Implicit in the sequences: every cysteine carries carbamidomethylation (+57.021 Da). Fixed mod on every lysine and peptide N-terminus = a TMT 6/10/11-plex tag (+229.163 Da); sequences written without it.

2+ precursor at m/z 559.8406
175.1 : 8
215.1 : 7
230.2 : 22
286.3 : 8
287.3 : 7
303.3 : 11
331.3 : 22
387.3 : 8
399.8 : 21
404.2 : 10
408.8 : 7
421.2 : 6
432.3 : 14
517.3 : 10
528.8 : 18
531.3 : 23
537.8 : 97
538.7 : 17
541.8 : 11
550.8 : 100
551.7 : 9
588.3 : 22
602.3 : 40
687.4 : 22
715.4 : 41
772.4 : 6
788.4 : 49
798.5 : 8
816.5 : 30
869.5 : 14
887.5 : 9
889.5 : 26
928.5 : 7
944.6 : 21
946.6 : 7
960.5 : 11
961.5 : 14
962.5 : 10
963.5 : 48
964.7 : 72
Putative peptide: TTVALTAGR - 99%
PTMs: only the fixed ones
Matched intensity: 53%
Bonds covered: 8 of 8
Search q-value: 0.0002
Source protein: RNA cytidine acetyltransferase (PAPYR_794, A0ABQ8UW18)
Observed mass: 1117.667 Da
Order taken from the database: none
Peak assignments:
175.1 → y1
215.1 → y2-NH3
303.3 → a1 or y3
331.3 → b1
387.3 → y4-NH3
404.2 → y4 or a2
432.3 → b2
517.3 → y5
531.3 → b3
550.8 → precursor-H2O^2+
588.3 → y6
602.3 → b4
687.4 → y7
715.4 → b5
788.4 → y8
798.5 → b6-H2O
816.5 → b6
869.5 → b7-H2O
887.5 → b7
944.6 → b8

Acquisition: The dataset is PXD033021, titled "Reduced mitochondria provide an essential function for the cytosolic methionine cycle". The specimen is from Paratrimastix pyriformis. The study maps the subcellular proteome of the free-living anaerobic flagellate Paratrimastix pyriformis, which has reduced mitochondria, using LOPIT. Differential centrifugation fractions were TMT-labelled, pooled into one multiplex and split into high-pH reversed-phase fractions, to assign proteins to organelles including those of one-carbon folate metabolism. Recorded for this sample: material: cells; tmt channels: differential centrifugation subcellular fractions (LOPIT). Digestion: trypsin. For these measurements the instrument was Orbitrap Fusion and fragmentation was done by CID. Fragment m/z values are accurate only to about 0.5.